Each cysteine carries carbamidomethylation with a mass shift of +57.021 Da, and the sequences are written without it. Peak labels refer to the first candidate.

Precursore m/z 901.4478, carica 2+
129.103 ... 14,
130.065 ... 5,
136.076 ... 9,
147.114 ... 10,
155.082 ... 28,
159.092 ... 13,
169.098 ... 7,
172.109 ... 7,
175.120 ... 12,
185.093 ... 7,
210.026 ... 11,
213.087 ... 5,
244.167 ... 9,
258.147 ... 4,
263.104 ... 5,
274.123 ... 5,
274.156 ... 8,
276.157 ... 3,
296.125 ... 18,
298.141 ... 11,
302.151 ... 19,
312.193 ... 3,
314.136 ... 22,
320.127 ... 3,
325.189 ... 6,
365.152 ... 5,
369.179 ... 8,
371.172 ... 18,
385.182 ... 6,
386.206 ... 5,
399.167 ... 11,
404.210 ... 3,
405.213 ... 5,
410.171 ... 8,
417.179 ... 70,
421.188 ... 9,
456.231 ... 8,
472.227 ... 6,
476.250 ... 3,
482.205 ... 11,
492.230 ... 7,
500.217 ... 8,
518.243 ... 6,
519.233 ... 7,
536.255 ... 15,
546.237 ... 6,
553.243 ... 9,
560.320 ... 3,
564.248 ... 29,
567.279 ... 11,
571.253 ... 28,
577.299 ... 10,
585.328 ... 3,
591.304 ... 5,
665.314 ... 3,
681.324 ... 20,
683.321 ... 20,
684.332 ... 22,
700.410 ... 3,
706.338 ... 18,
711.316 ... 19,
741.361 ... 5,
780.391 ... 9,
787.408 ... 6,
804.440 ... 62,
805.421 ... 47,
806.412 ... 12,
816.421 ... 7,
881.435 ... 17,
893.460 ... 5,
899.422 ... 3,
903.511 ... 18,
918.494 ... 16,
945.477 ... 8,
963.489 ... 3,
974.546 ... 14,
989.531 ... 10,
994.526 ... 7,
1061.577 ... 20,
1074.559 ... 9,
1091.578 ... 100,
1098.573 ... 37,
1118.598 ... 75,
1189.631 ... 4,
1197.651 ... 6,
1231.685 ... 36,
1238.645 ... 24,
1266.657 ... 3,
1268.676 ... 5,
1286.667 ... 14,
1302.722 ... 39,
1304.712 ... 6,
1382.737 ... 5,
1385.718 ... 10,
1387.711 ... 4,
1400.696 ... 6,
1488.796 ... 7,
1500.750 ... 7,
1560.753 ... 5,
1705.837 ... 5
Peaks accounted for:
129.103,y1-H2O+
136.076,Imm-Y
147.114,y1+
155.082,b2+
258.147,y2-H2O+
274.156,a3+
276.157,y2+
302.151,b3+
312.193,int(PLT)
320.127,int(GFD)
386.206,y3-H2O+
399.167,b4-H2O+
410.171,int(FDF)
417.179,b4+
536.255,a5+
546.237,b5-H2O+
564.248,b5+
567.279,y4+
681.324,y5+
683.321,a6+
711.316,b6+
780.391,y6+
881.435,y7+
994.526,y8+
1074.559,y9-NH3+
1091.578,y9+
1238.645,y10+
1385.718,y11+
1500.750,y12+
Plausible peptides:
* PGFDFFPLTVNYQEK (confidence 99%)
Chemical formula: C87H120N18O24; Monoisotopic mass: 1800.8723 Da; Precursor error: +4.9 ppm; Share of listed intensity explained: 37%; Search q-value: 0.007

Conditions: The sample was digested using trypsin. Run on Q Exactive.